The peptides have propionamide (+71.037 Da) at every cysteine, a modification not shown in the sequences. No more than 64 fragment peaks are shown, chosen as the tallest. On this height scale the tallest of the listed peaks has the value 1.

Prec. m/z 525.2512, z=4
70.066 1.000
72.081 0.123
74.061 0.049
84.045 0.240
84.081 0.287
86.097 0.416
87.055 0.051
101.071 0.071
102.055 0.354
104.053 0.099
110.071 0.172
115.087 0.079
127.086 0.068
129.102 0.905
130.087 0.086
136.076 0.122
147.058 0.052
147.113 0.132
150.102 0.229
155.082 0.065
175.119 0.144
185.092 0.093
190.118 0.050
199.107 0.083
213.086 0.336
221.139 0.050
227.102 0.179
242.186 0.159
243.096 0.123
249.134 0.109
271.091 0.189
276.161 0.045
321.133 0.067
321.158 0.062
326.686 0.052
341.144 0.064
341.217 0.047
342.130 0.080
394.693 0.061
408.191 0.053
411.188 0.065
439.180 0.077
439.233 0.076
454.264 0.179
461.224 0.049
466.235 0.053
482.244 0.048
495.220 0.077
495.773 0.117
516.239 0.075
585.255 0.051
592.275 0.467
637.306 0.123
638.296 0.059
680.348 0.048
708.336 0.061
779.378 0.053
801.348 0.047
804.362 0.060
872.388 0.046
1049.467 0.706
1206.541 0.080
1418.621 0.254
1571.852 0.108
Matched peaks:
147.113,y1 +K
74.061,y1++
321.158,y2 +C
408.191,y3 +S
495.220,y4 +S
592.275,y5 +P
1206.541,y10
1418.621,y12 +PD
242.186,b2 +LK
454.264,b4 +PD
276.161,b5++ +P
129.102,y1-H2O
130.087,y1-NH3
342.130,internal-DPE
439.180,internal-PDPE
70.066,imm P
84.045,imm E-H2O
84.081,imm K-NH3
86.097,imm L/I
87.055,imm N
101.071,imm Q
102.055,imm E
Peptide call: LKPDPEPDDKNQEPSSCK
Match confidence: 0.99
Lower-ranked matches: nothing close
Modifications: only the fixed ones
Monoisotopic mass: 2096.9684 Da
Precursor error: +3.4 ppm
Matched intensity: 53%
Cleavages seen: 10 of 17
Protein: PSME3-interacting protein (PSME3IP1, Q9GZU8)
Taxon: Homo sapiens
Precursor neutral mass: 2096.976 Da

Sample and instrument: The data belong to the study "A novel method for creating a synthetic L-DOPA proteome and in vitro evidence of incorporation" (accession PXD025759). The sample was taken from Homo sapiens. Sample conditions: strain: SH-SY5Y; material: cell lysate tryptic digest (pooled, untreated cells); treatment: none (unconverted control digest); dose: none. Digest: trypsin. Source instrument: Q Exactive.